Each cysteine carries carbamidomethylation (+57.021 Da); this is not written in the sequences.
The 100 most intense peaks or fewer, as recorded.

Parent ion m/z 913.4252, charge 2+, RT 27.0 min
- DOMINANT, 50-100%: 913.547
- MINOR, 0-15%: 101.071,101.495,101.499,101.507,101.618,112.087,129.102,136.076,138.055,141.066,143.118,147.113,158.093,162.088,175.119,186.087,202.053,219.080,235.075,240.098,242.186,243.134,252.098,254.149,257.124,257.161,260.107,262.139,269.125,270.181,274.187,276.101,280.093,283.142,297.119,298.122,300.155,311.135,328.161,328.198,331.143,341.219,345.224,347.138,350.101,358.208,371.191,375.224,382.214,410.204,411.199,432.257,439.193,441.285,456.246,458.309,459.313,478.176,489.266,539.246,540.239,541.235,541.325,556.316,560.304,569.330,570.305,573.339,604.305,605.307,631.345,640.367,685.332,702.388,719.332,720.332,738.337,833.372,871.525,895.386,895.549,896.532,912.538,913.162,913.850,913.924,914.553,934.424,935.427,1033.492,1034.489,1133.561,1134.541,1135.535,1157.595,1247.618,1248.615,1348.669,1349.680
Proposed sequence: AM[+15.9949]QMTLTVTNN[+0.9840]GDSAVR
Confidence: likely
Alternatives: AMQM[+15.9949]TLTVTNN[+0.9840]GDSAVR, long shot
The doubt is over which residue is modified.
Labelled peaks (top candidate):
y1 +R	175.119
y2 +V	274.187
y3 +A	345.224
y4 +S	432.257
y6 +GD	604.305
y7 +N[+0.9840]	719.332
y8 +N	833.372
y9 +T	934.424
y10 +V	1033.492
y11 +T	1134.541
y12 +L	1247.618
y13 +T	1348.669
b2 +AM[+15.9949]	219.080
b3 +Q	347.138
b4 +M	478.176
y1-NH3	158.093
y2-NH3	257.161
y3-NH3	328.198
b3-CH4SO	283.142
immonium Q	101.071
immonium R-NH3	112.087
y6 13C	605.307
y7 13C	720.332
y9 13C	935.427
y10 13C	1034.489
y11 13C	1135.535
y12 13C	1248.615
y13 13C	1349.680

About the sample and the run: Material from Methylomonas sp. was analysed. Experimental condition: strain: DH-1; material: cells; medium: nitrate mineral salts medium with 20% methane. Digest: trypsin. Fragmentation: HCD; instrument: Q Exactive Plus.